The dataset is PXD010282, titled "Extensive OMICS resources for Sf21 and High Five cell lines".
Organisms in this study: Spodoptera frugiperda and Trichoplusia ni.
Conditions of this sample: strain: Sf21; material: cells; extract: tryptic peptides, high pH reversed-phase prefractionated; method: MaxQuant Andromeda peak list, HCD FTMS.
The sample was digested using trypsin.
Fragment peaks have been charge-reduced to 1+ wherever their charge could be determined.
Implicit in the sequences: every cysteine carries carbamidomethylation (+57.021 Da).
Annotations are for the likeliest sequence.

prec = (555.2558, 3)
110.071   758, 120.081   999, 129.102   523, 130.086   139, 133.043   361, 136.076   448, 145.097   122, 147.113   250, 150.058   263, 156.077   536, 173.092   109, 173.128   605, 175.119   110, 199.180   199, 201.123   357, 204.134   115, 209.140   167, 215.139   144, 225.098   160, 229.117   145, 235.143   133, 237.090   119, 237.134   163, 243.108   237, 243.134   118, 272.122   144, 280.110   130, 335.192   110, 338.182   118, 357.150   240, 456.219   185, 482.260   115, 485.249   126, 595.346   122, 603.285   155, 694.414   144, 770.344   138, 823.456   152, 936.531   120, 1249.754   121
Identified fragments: y1 156.077; y2 243.108; y3 357.150; y4 456.219; y5 603.285; y2-H2O 225.098; b7-H2O 770.344; internal-LHS 338.182; imm H 110.071; imm F 120.081; imm C(cam) 133.043
Shortlist:
1. FDLHSTSLCFVNSH - 0.90
PTMs: only the fixed ones; Calculated monoisotopic mass: 1662.7460 Da; Precursor error: -0.3 ppm; Share of listed intensity explained: 41%; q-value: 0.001; Peptide ends: one end was not made by the enzyme